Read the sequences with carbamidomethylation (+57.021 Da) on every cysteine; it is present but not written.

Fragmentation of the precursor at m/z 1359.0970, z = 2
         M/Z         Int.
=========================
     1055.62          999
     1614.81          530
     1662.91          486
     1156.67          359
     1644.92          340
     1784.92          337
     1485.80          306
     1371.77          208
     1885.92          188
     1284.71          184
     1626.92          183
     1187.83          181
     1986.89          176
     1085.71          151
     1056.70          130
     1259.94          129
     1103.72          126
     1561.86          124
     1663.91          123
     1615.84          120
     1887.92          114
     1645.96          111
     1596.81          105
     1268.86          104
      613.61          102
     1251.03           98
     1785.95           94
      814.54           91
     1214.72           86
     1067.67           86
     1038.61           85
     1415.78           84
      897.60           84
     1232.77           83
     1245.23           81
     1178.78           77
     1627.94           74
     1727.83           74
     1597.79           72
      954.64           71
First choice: EVDGTTQTTGIENSKTPQNSADCTY
Confidence: 0.99
Monoisotopic mass: 2716.1770 Da
Mass error: +0.9 ppm
Order not fixed by the main ion series: E1-V2, G4-Q7, P17-Q18, N19-T24
Interpreted peaks:
b8-H2O	814.54
y9-NH3	1038.61
y9	1055.62
y9 isotope	1056.70
b11-H2O	1085.71
b11	1103.72
y10	1156.67
y22-H2O++	1178.78
y22++	1187.83
b12-H2O	1214.72
b12	1232.77
y23++	1245.23
b24++	1268.86
y11	1284.71
y12	1371.77
b14-H2O	1415.78
y13	1485.80
b15	1561.86
y14-H2O	1596.81
y14	1614.81
y14 isotope	1615.84
b16-H2O	1644.92
b16-H2O isotope	1645.96
b16	1662.91
b16 isotope	1663.91
y15	1727.83
y16	1784.92
y16 isotope	1785.95
y17	1885.92
b18	1887.92
y18	1986.89

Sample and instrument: This sample is of Homo sapiens origin. Conditions of this sample: method: Orbitrap Fusion Lumos, chymotrypsin digest, CID. The enzyme used for digestion was chymotrypsin. The peptide ions were fragmented by CID. Fragment m/z values are accurate only to about 0.5.